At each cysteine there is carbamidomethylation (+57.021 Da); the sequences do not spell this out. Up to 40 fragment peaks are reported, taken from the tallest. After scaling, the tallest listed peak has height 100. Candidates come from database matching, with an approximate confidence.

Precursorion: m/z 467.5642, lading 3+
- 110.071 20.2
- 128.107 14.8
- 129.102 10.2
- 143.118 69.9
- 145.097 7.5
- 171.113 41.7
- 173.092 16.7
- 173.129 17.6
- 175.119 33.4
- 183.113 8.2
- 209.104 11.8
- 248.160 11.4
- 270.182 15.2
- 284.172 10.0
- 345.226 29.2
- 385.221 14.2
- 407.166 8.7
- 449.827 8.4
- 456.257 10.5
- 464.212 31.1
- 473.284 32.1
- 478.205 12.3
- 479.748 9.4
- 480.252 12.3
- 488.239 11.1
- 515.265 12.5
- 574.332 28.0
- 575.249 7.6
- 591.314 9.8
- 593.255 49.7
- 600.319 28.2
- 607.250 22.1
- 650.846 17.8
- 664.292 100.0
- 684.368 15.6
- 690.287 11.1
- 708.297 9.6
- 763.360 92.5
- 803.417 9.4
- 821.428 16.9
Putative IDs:
1) EASHAETTTQAVR: fairly high, 90%
Modifications: none | Elemental formula: C56H93N19O23 | Calculated monoisotopic mass: 1399.6692 Da | Bonds covered: 4 of 12 | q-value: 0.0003 | Protein match: Antitoxin MazE7 (mazE7, P9WJ85) | Location: 50-62 | Organism: Mycobacterium tuberculosis | Precursor neutral mass: 1399.671 Da
Ion assignments:
- 175.119: y1
- 473.284: y4
- 345.226: y3
- 574.332: y5
- 607.250: b6-H2O
- 110.071: H immonium
- 173.092: a2
- 480.252: y9-NH3 2+
- 478.205: b5-H2O
- 456.257: y4-NH3
- 708.297: b7-H2O
- 479.748: y9-H2O 2+
- 407.166: b4-H2O
Looks chimeric with: AVVAESSDR (2+, m/z 467.24): b2 171.113, b3 270.182, y4 464.212, y5 593.255, y6 664.292, y7 763.360

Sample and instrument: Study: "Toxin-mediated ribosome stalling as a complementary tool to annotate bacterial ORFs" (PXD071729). The sample is from Mycobacterium tuberculosis H37Rv. Digestion: trypsin. Acquisition was done on Orbitrap Eclipse.